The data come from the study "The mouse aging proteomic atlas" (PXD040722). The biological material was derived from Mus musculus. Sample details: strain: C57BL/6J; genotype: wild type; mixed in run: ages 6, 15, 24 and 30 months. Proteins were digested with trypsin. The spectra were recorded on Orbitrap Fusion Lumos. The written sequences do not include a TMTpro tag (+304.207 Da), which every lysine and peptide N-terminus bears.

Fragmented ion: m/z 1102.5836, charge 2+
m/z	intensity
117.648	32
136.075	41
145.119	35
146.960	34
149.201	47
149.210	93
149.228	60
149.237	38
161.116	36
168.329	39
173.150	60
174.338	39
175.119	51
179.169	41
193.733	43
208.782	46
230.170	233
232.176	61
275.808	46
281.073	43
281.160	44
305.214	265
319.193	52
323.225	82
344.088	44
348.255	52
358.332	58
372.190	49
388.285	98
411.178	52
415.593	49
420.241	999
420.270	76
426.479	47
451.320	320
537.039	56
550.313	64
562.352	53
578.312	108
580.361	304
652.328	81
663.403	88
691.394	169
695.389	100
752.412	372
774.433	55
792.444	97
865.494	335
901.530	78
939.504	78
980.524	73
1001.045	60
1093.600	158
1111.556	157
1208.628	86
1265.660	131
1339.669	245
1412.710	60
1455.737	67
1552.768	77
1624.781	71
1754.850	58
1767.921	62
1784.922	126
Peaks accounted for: y1 (451.320) | y2 (580.361) | y3 (695.389) | y4 (752.412) | y5 (865.494) | y6 (980.524) | y7 (1093.600) | y8 (1208.628) | y9 (1265.660) | y10 (1412.710) | y14 (1784.922) | b1 (420.241) | b3 (578.312) | b4 (691.394) | b5 (792.444) | b6 (939.504) | b8 (1111.556) | b10 (1339.669) | b13 (1624.781) | y2-H2O (562.352) | b5-H2O (774.433) | a3 (550.313) | a4 (663.403) | intact tag (305.214)
Top candidate: N(deam)GTLTFGDLDIGDEK
Assignment confidence: 0.99
Molecular formula: C84[13C]14H156N18[15N]4O34 | Bonds covered: 13 of 14 | Taxon: Mus musculus